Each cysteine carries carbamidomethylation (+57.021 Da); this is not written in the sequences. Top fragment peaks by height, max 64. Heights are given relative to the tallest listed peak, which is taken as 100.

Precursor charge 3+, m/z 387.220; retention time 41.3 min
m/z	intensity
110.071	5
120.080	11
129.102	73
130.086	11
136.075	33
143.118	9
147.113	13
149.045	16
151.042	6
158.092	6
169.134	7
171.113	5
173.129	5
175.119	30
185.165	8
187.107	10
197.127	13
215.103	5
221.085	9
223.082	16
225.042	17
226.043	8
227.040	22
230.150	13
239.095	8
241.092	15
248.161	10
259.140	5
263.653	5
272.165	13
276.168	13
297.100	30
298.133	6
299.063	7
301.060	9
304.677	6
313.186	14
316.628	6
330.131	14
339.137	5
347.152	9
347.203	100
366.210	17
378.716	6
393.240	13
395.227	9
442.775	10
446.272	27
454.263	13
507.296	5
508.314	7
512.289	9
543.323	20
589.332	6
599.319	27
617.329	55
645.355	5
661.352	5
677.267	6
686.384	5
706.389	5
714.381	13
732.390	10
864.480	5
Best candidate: KFGIGNPDAIK (95%)
Mods: none; Elemental formula: C53H86N14O15; Share of listed intensity explained: 32%; Bond coverage: 5 of 10; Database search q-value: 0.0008; Measured neutral mass: 1158.638 Da
Annotation: immonium F (120.080); y1-H2O (129.102); y1-NH3 (130.086); y1 (147.113); b3-H2O(2+) (158.092); b2-NH3 (259.140); y5(2+) (272.165); b2 (276.168); b4 (446.272); y5 (543.323); b6-H2O (599.319); b6 (617.329); b7 (714.381)

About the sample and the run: Proteins were subjected to digestion with trypsin. MS/MS on Orbitrap Exploris 480, fragmentation by HCD.